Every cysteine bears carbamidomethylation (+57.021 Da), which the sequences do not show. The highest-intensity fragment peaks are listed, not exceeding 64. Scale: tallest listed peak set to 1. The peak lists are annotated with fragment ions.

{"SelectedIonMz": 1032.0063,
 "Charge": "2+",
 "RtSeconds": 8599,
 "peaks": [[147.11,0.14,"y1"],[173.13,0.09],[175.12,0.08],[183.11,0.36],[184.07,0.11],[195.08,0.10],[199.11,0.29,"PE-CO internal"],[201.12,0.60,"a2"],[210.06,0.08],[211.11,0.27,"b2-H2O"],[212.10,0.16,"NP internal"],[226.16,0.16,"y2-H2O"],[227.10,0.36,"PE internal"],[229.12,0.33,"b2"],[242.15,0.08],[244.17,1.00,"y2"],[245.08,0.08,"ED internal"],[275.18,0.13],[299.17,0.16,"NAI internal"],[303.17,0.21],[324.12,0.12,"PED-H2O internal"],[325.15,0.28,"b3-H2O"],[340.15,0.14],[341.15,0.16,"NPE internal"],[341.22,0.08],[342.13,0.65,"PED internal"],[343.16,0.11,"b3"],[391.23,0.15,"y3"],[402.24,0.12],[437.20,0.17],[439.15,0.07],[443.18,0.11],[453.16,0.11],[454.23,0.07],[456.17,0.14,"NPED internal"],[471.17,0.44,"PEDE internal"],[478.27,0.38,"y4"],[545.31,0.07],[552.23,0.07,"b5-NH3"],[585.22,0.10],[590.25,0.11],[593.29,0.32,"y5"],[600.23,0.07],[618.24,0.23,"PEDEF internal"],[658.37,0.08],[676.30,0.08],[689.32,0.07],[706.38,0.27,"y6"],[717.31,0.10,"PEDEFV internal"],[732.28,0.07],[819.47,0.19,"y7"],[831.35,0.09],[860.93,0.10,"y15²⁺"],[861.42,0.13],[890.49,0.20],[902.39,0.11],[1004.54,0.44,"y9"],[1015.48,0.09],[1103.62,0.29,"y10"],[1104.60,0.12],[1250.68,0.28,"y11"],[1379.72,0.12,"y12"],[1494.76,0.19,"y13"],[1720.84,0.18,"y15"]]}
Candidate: EVNPEDEFVNAIIDSFPK, secure, 99%
Mods: none | Chemical formula: C93H139N21O32 | Error: +4.1 ppm | Matched intensity: 71% | Cleavages seen: 14 of 17 | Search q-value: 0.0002 | Protein: MICOS complex subunit MIC60-1 (immt-1, Q22505) | Taxon: Caenorhabditis elegans | Order taken from the database: E1-V2, P4-E5, N10-A11

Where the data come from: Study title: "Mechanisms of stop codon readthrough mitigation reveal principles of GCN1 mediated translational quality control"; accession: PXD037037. Organisms in this study: Caenorhabditis elegans and Homo sapiens. Peptides were generated by digestion with trypsin. Note that the data were acquired on Q Exactive HF with HCD fragmentation.